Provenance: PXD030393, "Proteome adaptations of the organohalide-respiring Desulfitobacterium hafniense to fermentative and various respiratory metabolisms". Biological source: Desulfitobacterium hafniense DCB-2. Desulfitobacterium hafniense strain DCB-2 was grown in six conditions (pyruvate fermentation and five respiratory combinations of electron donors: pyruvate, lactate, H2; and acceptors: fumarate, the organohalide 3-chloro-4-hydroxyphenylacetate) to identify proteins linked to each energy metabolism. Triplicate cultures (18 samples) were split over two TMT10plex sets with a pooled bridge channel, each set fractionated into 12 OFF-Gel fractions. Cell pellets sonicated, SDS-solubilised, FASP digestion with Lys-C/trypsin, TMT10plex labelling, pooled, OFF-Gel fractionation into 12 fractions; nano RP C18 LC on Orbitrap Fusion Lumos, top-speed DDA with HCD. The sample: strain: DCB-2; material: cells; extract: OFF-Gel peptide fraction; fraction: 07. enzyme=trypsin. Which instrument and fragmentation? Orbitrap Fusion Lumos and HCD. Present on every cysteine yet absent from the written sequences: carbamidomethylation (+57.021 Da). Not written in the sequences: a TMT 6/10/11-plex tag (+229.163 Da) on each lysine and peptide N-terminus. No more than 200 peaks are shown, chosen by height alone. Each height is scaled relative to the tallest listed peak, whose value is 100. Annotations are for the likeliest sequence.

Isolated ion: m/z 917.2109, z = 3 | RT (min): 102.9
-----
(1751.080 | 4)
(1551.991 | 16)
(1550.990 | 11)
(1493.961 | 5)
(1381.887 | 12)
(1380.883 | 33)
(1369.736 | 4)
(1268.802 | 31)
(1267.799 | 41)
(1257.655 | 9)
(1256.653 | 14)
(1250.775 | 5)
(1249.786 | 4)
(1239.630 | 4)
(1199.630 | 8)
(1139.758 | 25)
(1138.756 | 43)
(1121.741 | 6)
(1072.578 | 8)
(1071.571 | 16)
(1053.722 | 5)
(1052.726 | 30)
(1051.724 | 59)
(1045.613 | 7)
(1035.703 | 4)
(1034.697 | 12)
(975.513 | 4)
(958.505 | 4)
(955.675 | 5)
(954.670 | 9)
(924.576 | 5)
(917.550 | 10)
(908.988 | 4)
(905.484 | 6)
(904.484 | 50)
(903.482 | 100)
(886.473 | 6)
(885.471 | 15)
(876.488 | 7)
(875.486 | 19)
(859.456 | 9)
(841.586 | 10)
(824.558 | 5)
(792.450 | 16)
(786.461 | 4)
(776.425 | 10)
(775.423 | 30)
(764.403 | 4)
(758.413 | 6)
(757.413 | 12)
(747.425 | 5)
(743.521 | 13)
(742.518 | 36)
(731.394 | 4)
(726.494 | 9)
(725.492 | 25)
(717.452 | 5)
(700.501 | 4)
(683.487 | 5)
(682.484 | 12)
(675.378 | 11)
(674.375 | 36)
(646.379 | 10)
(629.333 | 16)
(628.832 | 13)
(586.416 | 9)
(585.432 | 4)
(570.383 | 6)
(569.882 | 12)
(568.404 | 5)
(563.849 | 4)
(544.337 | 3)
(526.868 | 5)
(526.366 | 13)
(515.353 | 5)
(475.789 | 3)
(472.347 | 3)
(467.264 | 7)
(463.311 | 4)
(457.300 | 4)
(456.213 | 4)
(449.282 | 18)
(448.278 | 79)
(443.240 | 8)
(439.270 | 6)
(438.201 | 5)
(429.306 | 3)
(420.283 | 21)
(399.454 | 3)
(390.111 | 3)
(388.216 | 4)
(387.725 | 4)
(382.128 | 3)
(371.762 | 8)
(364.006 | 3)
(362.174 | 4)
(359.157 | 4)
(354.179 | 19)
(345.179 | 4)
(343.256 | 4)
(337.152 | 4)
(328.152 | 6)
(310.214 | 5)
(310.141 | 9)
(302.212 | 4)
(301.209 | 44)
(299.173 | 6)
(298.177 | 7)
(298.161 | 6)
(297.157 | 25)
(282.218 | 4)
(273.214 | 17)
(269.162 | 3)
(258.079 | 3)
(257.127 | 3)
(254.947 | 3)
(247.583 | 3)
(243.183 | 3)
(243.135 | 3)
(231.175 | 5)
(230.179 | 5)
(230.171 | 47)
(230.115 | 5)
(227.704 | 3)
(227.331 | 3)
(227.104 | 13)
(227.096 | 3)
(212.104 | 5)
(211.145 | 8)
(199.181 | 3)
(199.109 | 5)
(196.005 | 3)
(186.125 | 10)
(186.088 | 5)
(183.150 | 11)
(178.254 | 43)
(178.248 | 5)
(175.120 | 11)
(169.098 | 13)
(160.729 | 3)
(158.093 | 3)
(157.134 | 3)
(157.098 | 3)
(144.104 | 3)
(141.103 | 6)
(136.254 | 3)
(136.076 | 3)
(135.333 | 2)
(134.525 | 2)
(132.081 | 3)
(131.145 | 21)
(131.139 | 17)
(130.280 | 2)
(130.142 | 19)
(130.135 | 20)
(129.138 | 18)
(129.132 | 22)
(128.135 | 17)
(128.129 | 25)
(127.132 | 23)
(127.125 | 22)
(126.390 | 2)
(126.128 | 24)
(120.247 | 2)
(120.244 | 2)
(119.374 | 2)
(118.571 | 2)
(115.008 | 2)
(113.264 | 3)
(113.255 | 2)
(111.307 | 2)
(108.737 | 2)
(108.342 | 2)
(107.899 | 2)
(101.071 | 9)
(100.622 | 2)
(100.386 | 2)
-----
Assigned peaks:
mz,ion
175.120,y1
742.518,y4
371.762,y4++
841.586,y5
954.670,y6
1051.724,y7
526.366,y7++
1138.756,y8
569.882,y8++
1267.799,y9
1380.883,y10
1493.961,y11
1550.990,y12
301.209,b1
448.278,b2
674.375,b4
775.423,b5
903.482,b6
1071.571,b8
1199.630,b9
1256.653,b10
1369.736,b11
158.093,y1-NH3
515.353,y2-NH3
725.492,y4-NH3
824.558,y5-NH3
1034.697,y7-NH3
1249.786,y9-H2O
1250.775,y9-NH3
757.413,b5-H2O
885.471,b6-H2O
1239.630,b10-NH3
273.214,a1
420.283,a2
646.379,a4
747.425,a5
875.486,a6
141.103,PA-CO internal
169.098,PA internal
183.150,PI-CO internal
186.088,QG internal
199.109,PE-CO internal
211.145,PI internal
212.104,TQ-H2O internal
227.104,PE internal
230.115,TQ internal
243.135,IE internal
257.127,AQG internal
297.157,QPA internal
298.177,SPI internal
299.173,QGL internal
310.141,PET-H2O internal
310.214,PIV internal
328.152,PET internal
354.179,PAQG internal
359.157,ETQ internal
456.213,PETQ internal
467.264,PAQGL internal
568.404,PIK internal
101.071,Imm-Q
230.171,cleaved tag
126.128,reporter
127.125,reporter
127.132,reporter
128.129,reporter
128.135,reporter
129.132,reporter
129.138,reporter
130.135,reporter
130.142,reporter
131.139,reporter
131.145,reporter
231.175,cleaved tag 13C
298.161,QPA internal 13C
302.212,b1 13C
449.282,b2 13C
526.868,y7++ 13C
570.383,y8++ 13C
675.378,b4 13C
726.494,y4-NH3 13C
743.521,y4 13C
758.413,b5-H2O 13C
776.425,b5 13C
876.488,a6 13C
886.473,b6-H2O 13C
904.484,b6 13C
905.484,b6 13C2
955.675,y6 13C
1035.703,y7-NH3 13C
1052.726,y7 13C
1053.722,y7 13C2
1072.578,b8 13C
1139.758,y8 13C
1257.655,b10 13C
1268.802,y9 13C
1381.887,y10 13C
1551.991,y12 13C
Sequences that fit:
1. AFPETQPAQGLIESPIVPIKR (confidence 99%)
Mass error: +6.0 ppm | Intensity explained: 80% | Bonds covered: 16 of 20 | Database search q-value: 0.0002 | Protein: Probable D-serine dehydratase (dsdA, Q24WR0) | Observed mass: 2748.611 Da | Order taken from the database: P3-E4, P7-A8, P18-K20